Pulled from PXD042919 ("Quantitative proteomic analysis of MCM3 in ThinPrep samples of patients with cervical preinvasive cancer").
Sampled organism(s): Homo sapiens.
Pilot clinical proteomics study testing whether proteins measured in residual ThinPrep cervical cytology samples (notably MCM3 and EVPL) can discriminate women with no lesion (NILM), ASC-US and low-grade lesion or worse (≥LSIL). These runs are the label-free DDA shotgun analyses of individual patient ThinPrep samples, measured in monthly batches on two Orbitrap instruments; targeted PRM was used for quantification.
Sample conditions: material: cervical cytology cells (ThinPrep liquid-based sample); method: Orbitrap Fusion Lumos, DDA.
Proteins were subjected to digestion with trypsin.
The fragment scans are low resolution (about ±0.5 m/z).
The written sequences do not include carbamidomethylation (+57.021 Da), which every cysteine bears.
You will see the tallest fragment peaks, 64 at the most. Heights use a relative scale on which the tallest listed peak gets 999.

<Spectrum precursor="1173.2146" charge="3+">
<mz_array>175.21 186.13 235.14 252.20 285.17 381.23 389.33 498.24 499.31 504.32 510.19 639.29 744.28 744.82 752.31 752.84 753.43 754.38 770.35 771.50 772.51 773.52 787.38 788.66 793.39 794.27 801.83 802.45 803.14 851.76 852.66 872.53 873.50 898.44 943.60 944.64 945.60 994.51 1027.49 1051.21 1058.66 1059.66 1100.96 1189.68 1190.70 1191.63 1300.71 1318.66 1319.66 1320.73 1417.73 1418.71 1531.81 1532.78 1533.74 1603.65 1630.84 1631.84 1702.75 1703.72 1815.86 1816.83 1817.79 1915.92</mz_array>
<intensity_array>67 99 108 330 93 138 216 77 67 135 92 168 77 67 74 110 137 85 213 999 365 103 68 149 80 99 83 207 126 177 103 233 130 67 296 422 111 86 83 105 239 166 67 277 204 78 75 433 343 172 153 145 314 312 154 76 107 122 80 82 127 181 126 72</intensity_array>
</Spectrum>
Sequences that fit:
1) NHEEEMKEFSNQ(+0.98)VVGQVNVEMDATPGIDLTR	about even
2) NHEEEMKEFSN(+0.98)QVVGQVNVEMDATPGIDLTR	about even
Protein's organism: Homo sapiens
Matched peaks (first sequence): 175.21 is y1 | 235.14 is b2-NH3 | 252.20 is b2 | 381.23 is b3 | 389.33 is y3 | 504.32 is y4 | 510.19 is b4 | 639.29 is b5 | 752.31 is b6-H2O | 752.84 is b12^2 | 770.35 is b6 | 771.50 is y7 | 772.51 is y7 iso1 | 802.45 is b13^2 | 872.53 is y8 | 873.50 is y8 iso1 | 898.44 is b7 | 943.60 is y9 | 944.64 is b16^2 | 1027.49 is b8 | 1051.21 is b18^2 | 1058.66 is y10 | 1059.66 is y10 iso1 | 1100.96 is b19^2 | 1189.68 is y11 | 1190.70 is y11 iso1 | 1300.71 is y12-H2O | 1318.66 is y12 | 1319.66 is y12 iso1 | 1417.73 is y13 | 1418.71 is y13 iso1 | 1531.81 is y14 | 1532.78 is y14 iso1 | 1603.65 is b13 | 1630.84 is y15 | 1631.84 is y15 iso1 | 1702.75 is b14 | 1703.72 is b14 iso1 | 1815.86 is y17